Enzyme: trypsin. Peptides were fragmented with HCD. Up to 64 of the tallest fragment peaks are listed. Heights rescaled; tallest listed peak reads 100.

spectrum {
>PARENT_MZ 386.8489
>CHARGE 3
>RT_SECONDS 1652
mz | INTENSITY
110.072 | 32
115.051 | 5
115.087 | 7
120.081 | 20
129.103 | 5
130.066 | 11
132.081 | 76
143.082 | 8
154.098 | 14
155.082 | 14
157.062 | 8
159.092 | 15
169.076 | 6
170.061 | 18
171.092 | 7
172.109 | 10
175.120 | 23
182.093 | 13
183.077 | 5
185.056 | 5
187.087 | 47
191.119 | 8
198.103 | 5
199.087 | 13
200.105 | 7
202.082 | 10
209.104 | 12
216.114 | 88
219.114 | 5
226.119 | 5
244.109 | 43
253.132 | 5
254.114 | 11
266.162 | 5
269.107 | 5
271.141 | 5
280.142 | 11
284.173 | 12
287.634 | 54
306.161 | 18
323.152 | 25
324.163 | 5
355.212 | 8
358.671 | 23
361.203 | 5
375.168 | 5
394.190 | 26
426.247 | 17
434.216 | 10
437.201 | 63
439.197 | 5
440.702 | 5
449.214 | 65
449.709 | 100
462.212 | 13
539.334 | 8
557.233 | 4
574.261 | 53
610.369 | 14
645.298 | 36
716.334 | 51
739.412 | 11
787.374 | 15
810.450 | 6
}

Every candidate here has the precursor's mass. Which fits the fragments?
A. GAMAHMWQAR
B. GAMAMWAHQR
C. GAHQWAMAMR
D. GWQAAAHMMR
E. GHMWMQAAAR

The answer is D, GWQAAAHMMR. b and y ions matched: 1 for A, 1 for B, 3 for C, 12 for D and 2 for E.

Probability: 99%
Labelled peaks: {"110.072": "immonium H", "115.087": "int(AA-CO)", "143.082": "int(AA)", "159.092": "immonium W", "172.109": "int(QA-CO)", "175.120": "y1", "200.105": "int(QA)", "209.104": "int(AH)", "216.114": "a2", "244.109": "b2", "269.107": "int(HM)", "271.141": "int(QAA)", "280.142": "int(AAH)", "287.634": "y4²⁺", "306.161": "y2", "323.152": "y5²⁺", "358.671": "y6²⁺", "394.190": "y7²⁺", "437.201": "y3", "449.709": "y8-NH3²⁺", "557.233": "y4-NH3", "574.261": "y4", "645.298": "y5", "716.334": "y6", "787.374": "y7"}